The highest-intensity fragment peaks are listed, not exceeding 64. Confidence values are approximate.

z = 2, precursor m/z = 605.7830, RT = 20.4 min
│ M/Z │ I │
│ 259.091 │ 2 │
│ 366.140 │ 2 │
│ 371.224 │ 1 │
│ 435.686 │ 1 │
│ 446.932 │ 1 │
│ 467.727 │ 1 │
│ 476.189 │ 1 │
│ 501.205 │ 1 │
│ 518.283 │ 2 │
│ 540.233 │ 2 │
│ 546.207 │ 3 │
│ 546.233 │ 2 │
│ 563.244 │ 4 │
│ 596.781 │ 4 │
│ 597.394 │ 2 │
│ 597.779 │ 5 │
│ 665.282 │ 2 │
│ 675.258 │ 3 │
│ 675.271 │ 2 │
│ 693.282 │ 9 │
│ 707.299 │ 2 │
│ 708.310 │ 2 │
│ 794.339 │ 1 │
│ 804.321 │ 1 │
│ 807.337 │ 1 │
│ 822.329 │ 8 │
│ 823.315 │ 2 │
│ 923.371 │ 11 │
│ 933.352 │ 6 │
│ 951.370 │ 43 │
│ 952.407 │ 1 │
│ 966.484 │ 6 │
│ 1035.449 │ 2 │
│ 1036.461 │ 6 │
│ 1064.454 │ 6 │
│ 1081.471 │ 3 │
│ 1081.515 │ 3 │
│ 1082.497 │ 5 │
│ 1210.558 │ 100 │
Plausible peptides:
1. EDRYEEEIK, probability 99%
Mods: none
Elemental formula: C51H79N13O21
Calculated monoisotopic mass: 1209.5513 Da
Intensity explained: 81%
Cleavages seen: 6 of 8
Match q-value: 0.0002
Source protein: Tropomyosin alpha-1 chain (TPM1, P09493)
Precursor neutral mass: 1209.551 Da
Fragment annotation: b7(2+) 476.189, y4 518.283, b4-H2O 546.233, parent-H2O(2+) 596.781, b5-H2O 675.271, b5 693.282, b6-H2O 804.321, b6 822.329, a7 923.371, b7-H2O 933.352, b7 951.370, y7 966.484, a8 1036.461, b8 1064.454, y8 1081.515, parent 1210.558

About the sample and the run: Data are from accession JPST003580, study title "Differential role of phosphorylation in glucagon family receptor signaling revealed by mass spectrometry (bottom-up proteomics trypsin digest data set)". The analysed material came from Homo sapiens. The sample: strain: FreeStyle 293-F; material: cells; treatment: vehicle (DMSO); time: 10 min. Protein digestion was performed with trypsin.